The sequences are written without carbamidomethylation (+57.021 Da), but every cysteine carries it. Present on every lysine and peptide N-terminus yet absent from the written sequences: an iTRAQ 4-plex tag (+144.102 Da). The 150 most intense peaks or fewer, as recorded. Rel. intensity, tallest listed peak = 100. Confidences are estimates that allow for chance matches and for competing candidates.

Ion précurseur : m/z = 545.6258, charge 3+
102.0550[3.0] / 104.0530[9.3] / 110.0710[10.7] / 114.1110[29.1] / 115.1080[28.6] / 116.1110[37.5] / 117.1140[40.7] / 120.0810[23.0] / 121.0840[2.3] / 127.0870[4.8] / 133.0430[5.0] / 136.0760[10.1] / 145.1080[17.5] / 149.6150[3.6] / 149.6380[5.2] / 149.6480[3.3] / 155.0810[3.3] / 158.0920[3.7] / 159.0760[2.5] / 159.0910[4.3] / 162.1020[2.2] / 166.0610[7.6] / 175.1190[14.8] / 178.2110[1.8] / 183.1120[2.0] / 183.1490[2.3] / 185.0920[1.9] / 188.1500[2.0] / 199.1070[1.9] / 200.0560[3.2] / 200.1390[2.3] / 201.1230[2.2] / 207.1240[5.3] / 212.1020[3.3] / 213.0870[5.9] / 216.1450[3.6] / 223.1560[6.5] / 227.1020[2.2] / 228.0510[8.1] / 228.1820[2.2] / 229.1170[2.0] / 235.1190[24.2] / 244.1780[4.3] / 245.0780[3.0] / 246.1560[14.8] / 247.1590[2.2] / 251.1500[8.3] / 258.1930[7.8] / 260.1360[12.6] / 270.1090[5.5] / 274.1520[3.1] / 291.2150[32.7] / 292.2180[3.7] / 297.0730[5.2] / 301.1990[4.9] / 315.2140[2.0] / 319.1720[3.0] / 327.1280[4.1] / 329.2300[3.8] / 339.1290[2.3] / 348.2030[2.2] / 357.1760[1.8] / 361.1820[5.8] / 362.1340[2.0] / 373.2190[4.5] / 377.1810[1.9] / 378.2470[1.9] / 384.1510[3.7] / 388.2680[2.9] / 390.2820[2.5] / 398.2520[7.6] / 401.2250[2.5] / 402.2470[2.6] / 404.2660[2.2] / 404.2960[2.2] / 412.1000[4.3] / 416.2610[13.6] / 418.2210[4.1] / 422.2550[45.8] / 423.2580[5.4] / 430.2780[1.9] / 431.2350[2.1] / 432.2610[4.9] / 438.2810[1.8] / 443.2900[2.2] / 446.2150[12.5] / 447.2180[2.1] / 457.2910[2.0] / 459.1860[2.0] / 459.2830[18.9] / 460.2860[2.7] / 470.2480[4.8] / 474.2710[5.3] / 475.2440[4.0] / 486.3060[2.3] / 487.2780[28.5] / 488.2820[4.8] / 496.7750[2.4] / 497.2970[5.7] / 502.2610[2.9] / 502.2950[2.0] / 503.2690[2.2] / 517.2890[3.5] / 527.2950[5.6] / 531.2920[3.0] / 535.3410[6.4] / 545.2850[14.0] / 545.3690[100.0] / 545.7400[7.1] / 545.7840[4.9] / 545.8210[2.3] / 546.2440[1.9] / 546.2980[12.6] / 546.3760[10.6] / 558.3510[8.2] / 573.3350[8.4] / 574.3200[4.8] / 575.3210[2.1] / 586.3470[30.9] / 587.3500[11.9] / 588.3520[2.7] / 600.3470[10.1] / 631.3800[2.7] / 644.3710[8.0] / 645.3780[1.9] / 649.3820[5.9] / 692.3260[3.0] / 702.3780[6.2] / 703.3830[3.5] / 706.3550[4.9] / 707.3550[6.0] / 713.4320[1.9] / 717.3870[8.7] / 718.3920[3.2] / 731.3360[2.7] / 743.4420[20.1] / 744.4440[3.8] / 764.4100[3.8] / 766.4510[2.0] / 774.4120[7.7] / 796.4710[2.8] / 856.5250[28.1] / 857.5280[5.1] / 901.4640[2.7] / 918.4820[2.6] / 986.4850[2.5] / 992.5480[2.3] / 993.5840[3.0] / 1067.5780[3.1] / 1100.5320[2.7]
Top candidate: VGWVMGPDNIMK
Estimated confidence: very high, 99%
PTMs: only the fixed ones | Chemical formula: C68[13C]6H119N17[15N]2O18S2 | Precursor error: -0.5 ppm | Explained intensity: 39% | Cleavages seen: 11 of 11 | From protein: Kynurenine--oxoglutarate transaminase 1 (Kyat1, Q8BTY1) | Taxon: Mus musculus | Neutral mass: 1633.856 Da
Peak identities:
  104.0530 Imm-M
  114.1110 reporter ion
  115.1080 reporter ion
  116.1110 reporter ion
  117.1140 reporter ion
  145.1080 tag ion
  159.0910 Imm-W
  244.1780 b1
  270.1090 internal-GPD
  291.2150 y1
  292.2180 y1 13C
  301.1990 b2
  327.1280 internal-PDN
  384.1510 internal-GPDN
  422.2550 y2
  423.2580 y2 13C
  431.2350 y6(2+)
  459.2830 a3
  460.2860 a3 13C
  487.2780 b3
  488.2820 b3 13C
  535.3410 y3
  558.3510 a4
  586.3470 b4
  587.3500 b4 13C
  588.3520 b4 13C2
  649.3820 y4
  717.3870 b5
  718.3920 b5 13C
  764.4100 y5
  774.4120 b6
  901.4640 y7-NH3
  918.4820 y7
  986.4850 b8
  1100.5320 b9

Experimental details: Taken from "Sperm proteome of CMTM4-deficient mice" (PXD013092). Organism of origin: Mus musculus. Conditions of this sample: material: sperm; itraq mix: Cmtm4 knockout and wild type. Proteolysis was carried out with trypsin. For these measurements the instrument was Q Exactive.